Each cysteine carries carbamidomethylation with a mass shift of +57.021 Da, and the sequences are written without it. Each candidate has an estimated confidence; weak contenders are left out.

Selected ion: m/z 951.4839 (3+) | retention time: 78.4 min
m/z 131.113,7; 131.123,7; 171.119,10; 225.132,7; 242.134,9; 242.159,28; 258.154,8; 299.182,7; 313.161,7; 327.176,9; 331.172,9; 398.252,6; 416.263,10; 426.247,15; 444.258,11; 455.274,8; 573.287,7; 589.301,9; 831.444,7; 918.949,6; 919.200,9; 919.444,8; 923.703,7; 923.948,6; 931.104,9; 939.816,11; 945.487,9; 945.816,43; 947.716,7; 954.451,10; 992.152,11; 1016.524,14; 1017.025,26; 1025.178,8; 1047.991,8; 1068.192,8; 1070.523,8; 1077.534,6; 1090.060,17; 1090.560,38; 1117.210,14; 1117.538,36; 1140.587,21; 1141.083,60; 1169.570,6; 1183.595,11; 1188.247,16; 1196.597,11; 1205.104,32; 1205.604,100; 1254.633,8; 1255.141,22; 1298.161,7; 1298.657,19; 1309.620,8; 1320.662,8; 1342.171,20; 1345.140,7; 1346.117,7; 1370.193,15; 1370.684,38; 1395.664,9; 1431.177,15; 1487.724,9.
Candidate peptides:
#1 IGSSVETFEIENLLHLSNYVVEMTK | fairly confident
Modifications: none | Molecular formula: C127H202N30O42S | Precursor error: -0.5 ppm | Intensity explained: 39% | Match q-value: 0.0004 | Source protein: Pre-mRNA-splicing factor cwf11 (cwf11, O94508) | Residues: 1254-1278 | Species: Schizosaccharomyces pombe | Observed mass: 2851.430 Da | Order not fixed by the main ion series: G2-S3, E9-L14, S17-K25
Annotated peaks: precursor-NH3³⁺ at 945.816, y24²⁺ iso1 at 1370.684, y18²⁺ iso1 at 1090.560, y20²⁺ at 1205.104, y17²⁺ iso1 at 1017.025, y21²⁺ iso1 at 1255.141, y19²⁺ at 1140.587, y22²⁺ iso1 at 1298.657, y18²⁺ at 1090.060, y24²⁺ at 1370.193, y17²⁺ at 1016.524, y20-NH3²⁺ at 1196.597, y10 at 1183.595, precursor-H2O³⁺ at 945.487, y5-H2O at 589.301, y11 at 1320.662, y9 at 1070.523, y21²⁺ at 1254.633, b24-NH3²⁺ at 1345.140, y22²⁺ at 1298.161, b6 at 573.287

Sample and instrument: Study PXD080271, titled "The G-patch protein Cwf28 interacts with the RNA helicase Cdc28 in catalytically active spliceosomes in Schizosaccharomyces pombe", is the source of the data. The sample under study is from Schizosaccharomyces pombe. The study asks which proteins associate with the essential fission yeast G-patch protein Cwf28, to place it within the spliceosome. Native Cwf28-containing complexes were isolated by tandem affinity purification from a TAP-tagged strain and identified by LC-MS/MS. Two biological replicates were each measured in technical duplicate, with no control pulldown. Sample details: strain: h- cwf28-TAP::KanMX4; genotype: Cwf28 C-terminally TAP-tagged; material: tandem affinity purification eluate from cells; treatment: bait: Cwf28-TAP; medium: YE + 5S, 32 °C; extract: tandem affinity purification, tryptic digest. The protein sample was treated with trypsin for digestion. Tandem mass spectra were obtained on LTQ Orbitrap Elite by means of HCD fragmentation.